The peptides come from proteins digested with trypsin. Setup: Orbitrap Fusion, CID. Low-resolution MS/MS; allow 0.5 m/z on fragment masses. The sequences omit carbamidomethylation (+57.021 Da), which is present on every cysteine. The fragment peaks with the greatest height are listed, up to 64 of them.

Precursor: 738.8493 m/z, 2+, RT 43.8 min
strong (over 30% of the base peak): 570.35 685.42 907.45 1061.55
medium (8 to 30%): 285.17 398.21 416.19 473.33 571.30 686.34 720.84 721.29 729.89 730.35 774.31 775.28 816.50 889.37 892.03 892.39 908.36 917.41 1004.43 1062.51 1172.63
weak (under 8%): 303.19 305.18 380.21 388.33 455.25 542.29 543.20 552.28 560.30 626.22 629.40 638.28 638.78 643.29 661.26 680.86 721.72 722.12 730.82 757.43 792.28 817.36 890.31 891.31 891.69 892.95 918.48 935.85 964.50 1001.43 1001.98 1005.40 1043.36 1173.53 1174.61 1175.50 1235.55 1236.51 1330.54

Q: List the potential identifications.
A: SNTIGSTMDPPAGTK (confident, 99%)

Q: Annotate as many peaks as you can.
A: b3-H2O (285.17) | b3 (303.19) | y3 (305.18) | a4 (388.33) | b4-H2O (398.21) | b4 (416.19) | y5 or b5 (473.33) | b6-H2O (542.29) | y6-H2O (552.28) | b6 (560.30) | y6 (570.35) | y6 isotope (571.30) | b7-H2O (643.29) | b7 (661.26) | y7 (685.42) | y7 isotope (686.34) | precursor-H2O^2+ (729.89) | b8-H2O (774.31) | b8 (792.28) | y8 (816.50) | y8 isotope (817.36) | b9-H2O (889.37) | b9 (907.45) | b9 isotope (908.36) | y9 (917.41) | y9 isotope (918.48) | y10 or b10 (1004.43) | y11 (1061.55) | y11 isotope (1062.51) | b12 (1172.63) | b12 isotope (1173.53) | y12 (1174.61) | y12 isotope (1175.50) | b14 (1330.54)